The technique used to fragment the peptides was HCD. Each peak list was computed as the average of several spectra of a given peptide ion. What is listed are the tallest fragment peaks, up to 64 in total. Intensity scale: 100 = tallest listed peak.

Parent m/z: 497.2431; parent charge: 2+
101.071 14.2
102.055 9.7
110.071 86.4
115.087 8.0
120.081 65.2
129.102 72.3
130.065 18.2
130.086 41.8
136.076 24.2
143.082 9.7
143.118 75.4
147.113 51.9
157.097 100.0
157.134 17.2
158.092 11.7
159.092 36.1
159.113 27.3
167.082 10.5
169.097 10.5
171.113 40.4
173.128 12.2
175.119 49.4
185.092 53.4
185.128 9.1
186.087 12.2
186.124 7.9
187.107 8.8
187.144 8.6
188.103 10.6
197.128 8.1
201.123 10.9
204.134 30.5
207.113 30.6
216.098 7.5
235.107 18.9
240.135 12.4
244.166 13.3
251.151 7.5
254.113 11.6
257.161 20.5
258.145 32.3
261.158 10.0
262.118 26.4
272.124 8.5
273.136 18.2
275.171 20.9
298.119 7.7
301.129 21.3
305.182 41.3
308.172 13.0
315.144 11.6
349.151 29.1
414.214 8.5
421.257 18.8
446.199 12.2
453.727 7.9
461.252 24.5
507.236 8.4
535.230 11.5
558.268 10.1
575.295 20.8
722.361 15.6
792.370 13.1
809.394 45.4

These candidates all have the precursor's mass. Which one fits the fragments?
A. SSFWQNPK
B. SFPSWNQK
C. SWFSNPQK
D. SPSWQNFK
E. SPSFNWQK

Answer: E
Looking at matched b and y ions, we get 3 for A, 5 for B, 3 for C, 6 for D and 9 for E.

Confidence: 0.99
Marked peaks: 101.071 [imm Q]; 120.081 [imm F]; 129.102 [y1-H2O]; 130.086 [y1-NH3]; 147.113 [y1]; 157.097 [a2]; 159.092 [imm W]; 167.082 [b2-H2O]; 185.092 [b2]; 254.113 [b3-H2O]; 257.161 [y2-H2O]; 258.145 [y2-NH3]; 272.124 [b3]; 275.171 [y2]; 349.151 [internal-SFN]; 446.199 [internal-PSFN]; 453.727 [y7²⁺]; 461.252 [y3]; 535.230 [internal-SFNW]; 558.268 [y4-NH3]; 575.295 [y4]; 722.361 [y5]; 792.370 [y6-NH3]; 809.394 [y6]